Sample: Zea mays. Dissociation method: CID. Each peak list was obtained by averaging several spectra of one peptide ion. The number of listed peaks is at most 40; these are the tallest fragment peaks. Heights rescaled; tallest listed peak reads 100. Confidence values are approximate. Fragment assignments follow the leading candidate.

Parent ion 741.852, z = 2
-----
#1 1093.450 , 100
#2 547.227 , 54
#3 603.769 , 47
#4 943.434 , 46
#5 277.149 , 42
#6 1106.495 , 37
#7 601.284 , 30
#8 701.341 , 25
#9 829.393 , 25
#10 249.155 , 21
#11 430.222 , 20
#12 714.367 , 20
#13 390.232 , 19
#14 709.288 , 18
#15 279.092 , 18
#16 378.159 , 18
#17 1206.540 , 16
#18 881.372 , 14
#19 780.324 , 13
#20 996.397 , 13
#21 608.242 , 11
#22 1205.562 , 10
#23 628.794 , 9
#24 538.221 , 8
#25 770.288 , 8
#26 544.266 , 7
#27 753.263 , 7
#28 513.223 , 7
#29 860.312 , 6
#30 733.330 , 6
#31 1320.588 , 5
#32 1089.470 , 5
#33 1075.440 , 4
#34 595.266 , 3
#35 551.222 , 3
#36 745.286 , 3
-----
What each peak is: y5 at 551.222 | y6 +G at 608.242 | y7 +T at 709.288 | y8 +A at 780.324 | y9 +T at 881.372 | y10 +D at 996.397 | y11 +P at 1093.450 | y11^2+ at 547.227 | y12 +L at 1206.540 | y12^2+ at 603.769 | b2 +LY at 277.149 | b3 +L at 390.232 | y11-H2O at 1075.440 | y11-H2O^2+ at 538.221 | a2 at 249.155 | precursor-NH3^2+ at 733.330
Suggested sequence: LYLPDTATGSDDSK
Assignment confidence: 99%
Chemical formula: C63H99N15O26; Calculated monoisotopic mass: 1481.6886 Da; Share of listed intensity explained: 56%; Cleavages seen: 8 of 13; Residues whose order the peaks leave open: L1-Y2, S10-K14